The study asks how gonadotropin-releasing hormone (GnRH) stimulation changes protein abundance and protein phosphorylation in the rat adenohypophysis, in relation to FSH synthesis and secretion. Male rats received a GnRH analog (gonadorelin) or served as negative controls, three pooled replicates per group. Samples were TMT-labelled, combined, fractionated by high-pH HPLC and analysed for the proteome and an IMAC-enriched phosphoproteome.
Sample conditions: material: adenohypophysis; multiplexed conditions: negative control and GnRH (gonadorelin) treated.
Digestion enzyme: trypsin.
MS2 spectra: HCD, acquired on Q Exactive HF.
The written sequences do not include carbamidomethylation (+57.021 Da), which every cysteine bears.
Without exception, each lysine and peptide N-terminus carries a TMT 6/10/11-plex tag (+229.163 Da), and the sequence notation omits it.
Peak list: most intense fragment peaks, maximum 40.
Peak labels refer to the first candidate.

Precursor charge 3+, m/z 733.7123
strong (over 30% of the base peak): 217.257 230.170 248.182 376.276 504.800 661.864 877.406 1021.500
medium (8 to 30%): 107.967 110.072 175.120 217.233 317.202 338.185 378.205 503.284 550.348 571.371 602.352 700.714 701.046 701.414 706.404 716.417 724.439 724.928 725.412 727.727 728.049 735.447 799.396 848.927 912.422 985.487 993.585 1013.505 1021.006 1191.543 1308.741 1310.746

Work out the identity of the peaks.
y1 (376.276), y4 2+ (504.800), y8 2+ (661.864), y10 2+ (799.396), y11 2+ (848.927), b1 (317.202), b2 (503.284), b3 (602.352), b5 (877.406), b9 (1191.543), b12 2+ (912.422), cleaved tag (230.170)

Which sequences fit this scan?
{"SWVCDGAADCKDK": 0.99}